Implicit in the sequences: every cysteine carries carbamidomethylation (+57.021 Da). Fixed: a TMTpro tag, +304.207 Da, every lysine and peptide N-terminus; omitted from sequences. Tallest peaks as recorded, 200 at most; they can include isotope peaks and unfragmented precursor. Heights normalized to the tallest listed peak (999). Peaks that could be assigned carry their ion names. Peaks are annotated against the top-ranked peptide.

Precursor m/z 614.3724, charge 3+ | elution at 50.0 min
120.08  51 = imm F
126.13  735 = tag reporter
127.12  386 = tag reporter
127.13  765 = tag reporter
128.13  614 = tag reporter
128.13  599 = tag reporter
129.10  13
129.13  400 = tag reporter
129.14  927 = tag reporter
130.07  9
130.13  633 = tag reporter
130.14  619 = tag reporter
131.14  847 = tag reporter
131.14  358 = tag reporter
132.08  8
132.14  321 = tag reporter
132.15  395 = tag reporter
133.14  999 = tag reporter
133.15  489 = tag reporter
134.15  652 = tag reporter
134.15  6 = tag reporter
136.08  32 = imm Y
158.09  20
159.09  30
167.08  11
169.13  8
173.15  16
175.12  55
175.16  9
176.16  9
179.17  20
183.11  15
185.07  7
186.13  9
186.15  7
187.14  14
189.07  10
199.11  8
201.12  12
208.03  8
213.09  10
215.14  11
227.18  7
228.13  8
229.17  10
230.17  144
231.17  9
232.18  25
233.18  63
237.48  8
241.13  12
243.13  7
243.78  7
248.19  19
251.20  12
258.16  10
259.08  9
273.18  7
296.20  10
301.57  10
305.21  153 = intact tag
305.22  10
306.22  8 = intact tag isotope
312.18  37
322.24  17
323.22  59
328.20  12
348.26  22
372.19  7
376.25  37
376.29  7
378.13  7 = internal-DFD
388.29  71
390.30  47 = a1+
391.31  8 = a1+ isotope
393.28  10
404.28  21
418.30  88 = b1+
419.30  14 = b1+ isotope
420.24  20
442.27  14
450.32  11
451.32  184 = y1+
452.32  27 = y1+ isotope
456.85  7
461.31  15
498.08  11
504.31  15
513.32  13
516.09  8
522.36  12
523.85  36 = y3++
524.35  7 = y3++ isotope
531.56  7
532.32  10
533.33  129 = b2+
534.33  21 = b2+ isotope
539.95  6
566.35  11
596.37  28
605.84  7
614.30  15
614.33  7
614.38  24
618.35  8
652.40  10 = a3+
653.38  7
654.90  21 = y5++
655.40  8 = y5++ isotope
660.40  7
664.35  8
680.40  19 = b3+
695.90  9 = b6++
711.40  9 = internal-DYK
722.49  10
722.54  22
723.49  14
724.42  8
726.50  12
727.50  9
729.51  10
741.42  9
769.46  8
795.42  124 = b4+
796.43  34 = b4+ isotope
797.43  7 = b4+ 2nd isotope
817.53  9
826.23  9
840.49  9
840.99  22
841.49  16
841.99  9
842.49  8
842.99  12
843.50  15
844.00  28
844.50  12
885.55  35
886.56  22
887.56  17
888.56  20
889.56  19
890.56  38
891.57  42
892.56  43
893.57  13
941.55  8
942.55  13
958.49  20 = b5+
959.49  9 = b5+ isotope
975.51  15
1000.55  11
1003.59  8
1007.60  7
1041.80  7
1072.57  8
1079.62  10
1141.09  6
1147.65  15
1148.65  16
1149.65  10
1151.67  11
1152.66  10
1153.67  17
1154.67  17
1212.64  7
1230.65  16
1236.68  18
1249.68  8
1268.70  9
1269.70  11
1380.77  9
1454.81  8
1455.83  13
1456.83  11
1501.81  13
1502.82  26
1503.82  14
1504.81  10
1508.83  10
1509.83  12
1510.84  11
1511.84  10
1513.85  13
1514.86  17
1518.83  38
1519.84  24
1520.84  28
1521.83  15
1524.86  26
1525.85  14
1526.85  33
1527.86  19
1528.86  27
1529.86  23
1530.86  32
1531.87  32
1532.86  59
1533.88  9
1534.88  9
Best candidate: LDFDYKK
Confidence: 0.95
Modified residues: only the fixed ones
Intensity explained: 81%
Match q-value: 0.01
Measured neutral mass: 1840.095 Da

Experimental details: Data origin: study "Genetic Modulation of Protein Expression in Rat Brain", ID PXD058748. The material is from Rattus norvegicus. Sample conditions: material: whole brain. Protease for the digest: trypsin. For these measurements the instrument was Orbitrap Fusion and fragmentation was done by HCD.